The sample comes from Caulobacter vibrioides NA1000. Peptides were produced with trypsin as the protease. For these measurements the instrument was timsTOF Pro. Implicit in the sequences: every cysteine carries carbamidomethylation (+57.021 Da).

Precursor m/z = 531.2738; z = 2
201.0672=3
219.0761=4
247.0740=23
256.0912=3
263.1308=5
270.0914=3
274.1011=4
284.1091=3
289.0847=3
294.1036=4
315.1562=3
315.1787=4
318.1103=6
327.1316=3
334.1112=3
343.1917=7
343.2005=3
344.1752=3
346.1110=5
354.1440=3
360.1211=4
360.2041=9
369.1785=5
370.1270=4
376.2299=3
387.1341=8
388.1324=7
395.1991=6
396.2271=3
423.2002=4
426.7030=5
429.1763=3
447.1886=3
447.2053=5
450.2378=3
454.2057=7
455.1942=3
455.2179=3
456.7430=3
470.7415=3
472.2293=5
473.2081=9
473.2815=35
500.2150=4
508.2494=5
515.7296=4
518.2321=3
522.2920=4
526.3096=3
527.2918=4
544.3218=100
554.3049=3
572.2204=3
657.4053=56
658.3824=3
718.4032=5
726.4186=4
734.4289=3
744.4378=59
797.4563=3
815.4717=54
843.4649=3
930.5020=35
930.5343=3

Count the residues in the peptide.
10 residues.

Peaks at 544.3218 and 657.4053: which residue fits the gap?
The difference is 113.0835, which corresponds to leucine or isoleucine (L/I), residue mass 113.0841.

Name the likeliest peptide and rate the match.
MDASLALNAR (very strong)

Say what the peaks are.
* 219.0761 = a(2)
* 247.0740 = b(2)
* 318.1103 = b(3)
* 343.2005 = internal-ASLA
* 360.2041 = y(3)
* 387.1341 = b(4)-H2O
* 456.7430 = y(9)-H2O^2+
* 473.2815 = y(4)
* 500.2150 = b(5)-H2O
* 518.2321 = b(5)
* 527.2918 = y(5)-NH3
* 544.3218 = y(5)
* 657.4053 = y(6)
* 726.4186 = y(7)-H2O
* 744.4378 = y(7)
* 797.4563 = y(8)-H2O
* 815.4717 = y(8)
* 930.5020 = y(9)

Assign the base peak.
The annotation at m/z 544.3218 is y(5), which stands for the last 5 residues (ALNAR), charge 1+.

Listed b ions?
b2, b3 and b5.

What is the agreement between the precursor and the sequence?
A theoretical m/z of 531.2740 puts the error at -0.5 ppm.